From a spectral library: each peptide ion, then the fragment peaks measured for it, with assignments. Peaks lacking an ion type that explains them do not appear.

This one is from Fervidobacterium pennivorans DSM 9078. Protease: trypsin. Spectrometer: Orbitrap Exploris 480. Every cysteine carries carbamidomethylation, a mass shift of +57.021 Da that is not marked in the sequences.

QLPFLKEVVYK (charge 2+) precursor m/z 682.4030
120.081 5 Imm-F
129.102 22 y1-H2O
130.086 12 y1-NH3
136.076 17 Imm-Y
147.113 26 y1
214.155 100 a2
217.133 21 internal PF-CO
224.139 22 b2-H2O
242.150 20 b2
242.185 4 internal LK
245.128 20 internal PF
292.166 3 y2-H2O
310.176 28 y2
322.175 6 b3-NH3
328.186 2 internal EVV
339.203 3 b3
358.212 10 internal LPF
409.243 6 y3
439.769 2 y7^2
456.282 5 internal KEVV
469.243 5 b4-NH3
486.309 6 internal PFLK
508.315 7 y4
513.305 8 y8^2
561.831 64 y9^2
582.331 2 b5-NH3
615.351 9 internal PFLKE
618.371 4 y10^2
619.344 6 y5-H2O
637.354 12 y5
673.397 7 precursor-H2O^2
673.891 17 precursor-NH3^2
714.417 22 internal PFLKEV
765.450 19 y6
839.467 4 b7-NH3
878.531 23 y7
938.533 5 b8-NH3
955.561 2 b8
1025.605 14 y8
1036.612 3 b9-H2O
1104.649 2 y9-H2O
1122.654 75 y9
Probability correct: 99%

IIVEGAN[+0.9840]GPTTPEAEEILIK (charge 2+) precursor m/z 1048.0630
129.102 17 y1-H2O
130.086 4 y1-NH3
147.113 15 y1
199.181 59 a2
201.123 7 internal VE-CO
213.160 6 internal IV
227.176 100 b2
229.118 23 internal VE
258.109 5 internal EGA
260.197 12 y2
286.140 20 internal VEG
298.139 4 internal PEA
300.155 6 internal PTT
326.244 24 b3
342.201 7 internal IVE
357.177 9 internal VEGA
373.135 11 internal EGAN[+0.9840]
373.281 16 y3
399.227 6 internal IVEG
427.180 8 internal PEAE
455.285 10 b4
486.363 9 y4
512.308 5 b5
615.408 9 y5
669.306 18 internal PEAEEI
698.376 7 b7
744.452 7 y6
755.395 6 b8
815.486 10 y7
935.476 4 b10-H2O
1036.528 5 b11-H2O
1041.583 98 y9
1054.551 5 b11
1142.628 18 y10
1243.677 6 y11
1340.732 42 y12
1397.755 56 y13
1494.765 5 y14-H2O
1512.779 32 y14
1583.813 10 y15
1640.841 22 y16
1769.892 10 y17
Probability correct: 99%

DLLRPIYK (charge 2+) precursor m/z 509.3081
129.102 59 y1-H2O
130.086 40 y1-NH3
136.075 100 Imm-Y
147.113 54 y1
201.123 54 a2
229.118 17 b2
292.167 5 y2-H2O
298.180 6 b5^2
310.176 25 y2
374.208 11 internal PIY
451.795 9 y7^2
498.303 16 b4
520.312 9 y4
680.445 35 a6
708.439 49 b6
772.468 8 y6-NH3
843.508 30 a7
871.503 30 b7
Probability correct: 99%

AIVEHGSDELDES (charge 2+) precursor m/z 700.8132
157.133 65 a2
185.128 33 b2
201.123 4 internal VE-CO
217.082 100 y2-H2O
229.119 16 internal VE
235.093 10 y2
245.077 71 internal DE
267.108 6 internal EH
284.195 5 b3
332.108 19 y3-H2O
340.150 4 internal DEL-H2O
350.120 5 y3
358.160 6 internal DEL
366.178 5 internal VEH
397.145 5 internal HGSD
413.240 5 b4
445.193 3 y4-H2O
469.715 4 b9^2
522.301 10 a5
550.298 18 b5
607.320 7 b6
694.352 8 b7
809.377 32 b8
910.420 10 a9
920.418 5 b9-H2O
938.420 95 b9
1023.511 10 a10
1051.501 31 b10
1166.530 62 b11
1295.577 5 b12
Probability correct: 99%

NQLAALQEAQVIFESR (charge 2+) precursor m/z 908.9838
120.080 16 Imm-F
175.119 12 y1
226.082 25 b2-NH3
228.134 4 internal QV
242.150 5 internal QL
243.109 100 b2
256.165 6 internal LAA
262.150 22 y2
313.189 6 internal QLA
339.163 9 b3-NH3
356.193 51 b3
391.193 9 y3
410.198 10 b4-NH3
427.230 23 b4
481.237 11 b5-NH3
498.266 18 b5
538.260 21 y4
611.354 5 b6
651.345 17 y5
750.417 10 y6
878.470 16 y7
949.510 33 y8
1078.552 40 y9
1188.597 5 y10-H2O
1189.595 13 y10-NH3
1206.611 69 y10
1319.694 51 y11
1390.730 60 y12
1461.770 54 y13
1574.846 22 y14
Probability correct: 99%

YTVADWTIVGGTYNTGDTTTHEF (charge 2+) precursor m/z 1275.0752
136.076 14 Imm-Y
159.091 17 Imm-W
237.123 10 a2
239.115 9 internal TH
247.107 29 b2-H2O
265.117 15 b2
267.109 7 internal HE
272.161 6 internal TVA
346.176 32 b3-H2O
364.187 9 b3
387.189 12 internal TVAD
403.161 12 internal DWT
432.186 24 y3
435.225 12 b4
441.207 7 internal TTTH
474.196 11 internal ADWT
516.246 6 internal DWTI
532.242 11 b5-H2O
533.237 24 y4
550.253 23 b5
634.289 13 y5
735.330 22 y6
736.345 15 b6
819.367 17 b7-H2O
837.370 10 b7
907.382 22 y8
932.437 8 b8-H2O
1008.419 19 y9
1104.458 9 y10-H2O
1122.466 26 y10
1285.520 14 y11
1286.534 16 y11 13C
1386.561 12 y12
1443.622 29 y13
1482.606 14 y14-H2O
1500.623 100 y14
1582.668 10 y15-NH3
1599.693 65 y15
1712.771 19 y16
1813.820 21 y17
Probability correct: 99%